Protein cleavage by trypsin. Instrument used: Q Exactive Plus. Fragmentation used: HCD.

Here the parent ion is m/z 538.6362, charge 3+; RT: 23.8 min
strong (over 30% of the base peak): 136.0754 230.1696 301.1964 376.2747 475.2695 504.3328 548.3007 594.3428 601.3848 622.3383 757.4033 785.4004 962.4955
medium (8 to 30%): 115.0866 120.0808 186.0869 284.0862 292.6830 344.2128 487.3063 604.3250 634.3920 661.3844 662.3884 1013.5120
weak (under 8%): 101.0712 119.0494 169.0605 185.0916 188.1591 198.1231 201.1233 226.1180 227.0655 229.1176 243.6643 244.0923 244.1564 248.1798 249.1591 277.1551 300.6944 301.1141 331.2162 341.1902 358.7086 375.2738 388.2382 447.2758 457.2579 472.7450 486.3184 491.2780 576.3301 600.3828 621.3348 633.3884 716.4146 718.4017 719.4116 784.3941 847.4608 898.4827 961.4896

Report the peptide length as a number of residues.
A total of 10 residues.

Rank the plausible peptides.
[+229.1629]-TGSFYLDPQK[+229.1629] - near certain, 99%

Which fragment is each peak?
- y1, 376.2747
- y2, 504.3328
- y3, 601.3848
- y3++, 301.1964
- y4, 716.4146
- y4++, 358.7086
- b1, 331.2162
- b2, 388.2382
- b3, 475.2695
- b4, 622.3383
- b5, 785.4004
- b6, 898.4827
- b7, 1013.5120
- y2-H2O, 486.3184
- y2-NH3, 487.3063
- y2-NH3++, 244.1564
- y3-NH3++, 292.6830
- b3-H2O, 457.2579
- b4-H2O, 604.3250
- a3, 447.2758
- a4, 594.3428
- a5, 757.4033
- internal PQ-CO, 198.1231
- internal LD-CO, 201.1233
- internal PQ, 226.1180
- internal LD, 229.1176
- internal YL-CO, 249.1591
- internal YL, 277.1551
- imm. Q, 101.0712
- imm. F, 120.0808
- imm. Y, 136.0754
- intact tag, 230.1696

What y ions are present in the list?
y1, y2, y3 and y4.

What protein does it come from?
Cadherin-17 (CDH17, A0A8V0YEJ3), residues 193 to 202.